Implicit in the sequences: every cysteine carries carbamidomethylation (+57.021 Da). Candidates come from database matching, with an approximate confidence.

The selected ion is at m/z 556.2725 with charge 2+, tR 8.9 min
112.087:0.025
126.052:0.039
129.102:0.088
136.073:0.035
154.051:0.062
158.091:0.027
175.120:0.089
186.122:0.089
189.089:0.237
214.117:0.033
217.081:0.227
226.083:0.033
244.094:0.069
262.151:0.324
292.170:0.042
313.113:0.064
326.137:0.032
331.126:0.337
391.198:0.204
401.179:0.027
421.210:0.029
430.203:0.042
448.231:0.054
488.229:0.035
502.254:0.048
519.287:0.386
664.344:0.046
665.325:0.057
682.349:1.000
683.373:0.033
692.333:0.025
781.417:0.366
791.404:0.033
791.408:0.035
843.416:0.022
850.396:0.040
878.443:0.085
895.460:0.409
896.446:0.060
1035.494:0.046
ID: SENVYKESR (prob. 0.99)
Elemental formula: C46H74N14O18 | Precursor mass error: -0.1 ppm | Explained intensity: 87% | Species: Oryctolagus cuniculus | Measured neutral mass: 1110.530 Da
Assigned peaks: 112.087 = immonium R-NH3 | 136.073 = immonium Y | 158.091 = y1-NH3 | 175.120 = y1 | 186.122 = NV-CO internal | 189.089 = a2 | 214.117 = NV internal | 217.081 = b2 | 226.083 = EN-H2O internal | 244.094 = EN internal | 262.151 = y2 | 313.113 = b3-H2O | 331.126 = b3 | 391.198 = y3 | 421.210 = YKE internal | 448.231 = y7(2+) | 502.254 = y4-NH3 | 519.287 = y4 | 664.344 = y5-H2O | 665.325 = y5-NH3 | 682.349 = y5 | 781.417 = y6 | 850.396 = b7 | 878.443 = y7-NH3 | 895.460 = y7

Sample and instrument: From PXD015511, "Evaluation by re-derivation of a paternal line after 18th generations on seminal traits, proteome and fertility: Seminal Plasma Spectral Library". The sample originates from Oryctolagus cuniculus. Experimental condition: strain: paternal line R; material: seminal plasma; extract: 1D SDS-PAGE gel slices, in-gel trypsin digest. The digestion used trypsin. For these measurements the instrument was TripleTOF 5600.